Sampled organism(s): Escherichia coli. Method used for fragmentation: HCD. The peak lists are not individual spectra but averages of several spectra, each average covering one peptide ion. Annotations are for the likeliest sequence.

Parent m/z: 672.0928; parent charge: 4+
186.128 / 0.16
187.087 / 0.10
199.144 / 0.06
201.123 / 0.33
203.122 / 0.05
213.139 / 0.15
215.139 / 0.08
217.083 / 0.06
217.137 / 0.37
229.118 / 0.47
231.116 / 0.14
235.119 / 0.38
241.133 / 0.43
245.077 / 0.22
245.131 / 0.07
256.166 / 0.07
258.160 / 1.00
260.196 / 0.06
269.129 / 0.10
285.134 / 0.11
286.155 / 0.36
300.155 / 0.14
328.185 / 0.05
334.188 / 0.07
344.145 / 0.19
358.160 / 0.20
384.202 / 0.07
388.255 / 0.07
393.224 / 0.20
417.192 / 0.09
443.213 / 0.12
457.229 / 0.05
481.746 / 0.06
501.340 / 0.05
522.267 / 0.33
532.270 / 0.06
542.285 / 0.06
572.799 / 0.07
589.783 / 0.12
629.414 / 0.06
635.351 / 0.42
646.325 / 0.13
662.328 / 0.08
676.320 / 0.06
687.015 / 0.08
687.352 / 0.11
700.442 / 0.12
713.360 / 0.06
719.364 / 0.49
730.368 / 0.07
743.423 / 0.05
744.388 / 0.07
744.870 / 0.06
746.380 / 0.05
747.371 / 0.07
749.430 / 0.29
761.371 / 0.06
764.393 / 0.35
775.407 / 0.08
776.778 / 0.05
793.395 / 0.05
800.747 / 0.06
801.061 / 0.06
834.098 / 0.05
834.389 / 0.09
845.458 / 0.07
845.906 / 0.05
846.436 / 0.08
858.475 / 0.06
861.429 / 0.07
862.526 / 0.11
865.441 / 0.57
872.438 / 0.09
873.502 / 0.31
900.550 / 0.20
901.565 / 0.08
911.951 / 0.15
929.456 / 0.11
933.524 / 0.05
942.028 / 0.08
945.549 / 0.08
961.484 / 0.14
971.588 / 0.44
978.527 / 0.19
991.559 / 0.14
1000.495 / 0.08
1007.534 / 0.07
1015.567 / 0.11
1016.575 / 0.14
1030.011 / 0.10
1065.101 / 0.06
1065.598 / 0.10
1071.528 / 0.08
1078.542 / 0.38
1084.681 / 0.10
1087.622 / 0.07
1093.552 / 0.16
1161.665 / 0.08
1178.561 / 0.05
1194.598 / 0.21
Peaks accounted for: 258.16 [a2], 286.16 [b2], 334.19 [int. PHV], 393.22 [y3], 417.19 [b3], 443.21 [int. ELEA], 522.27 [y4], 542.29 [b9-H2O²⁺], 635.35 [y5], 687.02 [y17³⁺], 687.35 [y17³⁺+i], 719.36 [y12²⁺], 746.38 [b12²⁺], 747.37 [y6-NH3], 764.39 [b6], 845.91 [b14-NH3²⁺], 861.43 [y14²⁺], 865.44 [y7], 911.95 [y15²⁺], 961.48 [b16²⁺], 978.53 [y8], 1030.01 [y17²⁺], 1078.54 [y18²⁺], 1093.55 [y9], 1194.60 [y10]
Call: WVMIPHVTHFDKTDITELEAFR
How sure: 0.99
PTMs: none
Theoretical neutral mass: 2684.3421 Da
Backbone bonds with an ion: 16 of 21
Protein match: Dihydrolipoyllysine-residue acetyltransferase component of pyruvate dehydrogenase complex (aceF, P06959)
Residues: 420-441
Protein's organism: Escherichia coli
Stretches of unproven order: W1-V2, H9-F10, D11-K12, A20-R22